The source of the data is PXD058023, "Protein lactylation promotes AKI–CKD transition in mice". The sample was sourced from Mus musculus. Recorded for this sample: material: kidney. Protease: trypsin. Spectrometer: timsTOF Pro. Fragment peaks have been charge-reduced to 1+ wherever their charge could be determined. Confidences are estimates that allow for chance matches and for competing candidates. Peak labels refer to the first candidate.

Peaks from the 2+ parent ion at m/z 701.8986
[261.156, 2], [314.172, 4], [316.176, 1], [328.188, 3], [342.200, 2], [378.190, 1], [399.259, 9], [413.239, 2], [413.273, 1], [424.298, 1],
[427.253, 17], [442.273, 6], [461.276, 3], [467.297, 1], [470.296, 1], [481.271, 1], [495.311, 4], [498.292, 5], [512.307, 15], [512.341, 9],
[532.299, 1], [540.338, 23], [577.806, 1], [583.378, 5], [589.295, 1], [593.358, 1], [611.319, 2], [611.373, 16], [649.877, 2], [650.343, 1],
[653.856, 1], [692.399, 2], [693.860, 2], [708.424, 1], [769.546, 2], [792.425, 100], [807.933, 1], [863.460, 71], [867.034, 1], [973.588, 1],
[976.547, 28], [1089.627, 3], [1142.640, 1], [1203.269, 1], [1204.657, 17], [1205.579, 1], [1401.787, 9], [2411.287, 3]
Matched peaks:
ion	m/z
y3	261.156
b3	314.172
int. VDL	328.188
int. DLL	342.200
a4	399.259
int. DLLA	413.239
b4	427.253
y4	461.276
a5	512.341
y5	532.299
b5	540.338
a6	583.378
int. PYAK[Lactyl]G	589.295
b6-H2O	593.358
b6	611.373
b7	708.424
y7	792.425
y8	863.460
y9	976.547
y10	1089.627
b10	1142.640
y11	1204.657
Peptide matches: {"VVDLLAPYAK[Lactyl]GGK": 0.90}
Elemental formula: C65H107N15O19
Mass error: -2.9 ppm
Backbone bonds with an ion: 9 of 12
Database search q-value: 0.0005
Protein: ATP synthase F(1) complex catalytic subunit beta, mitochondrial (Atp5f1b, P56480)
Residues: 189-201
Neutral mass: 1401.783 Da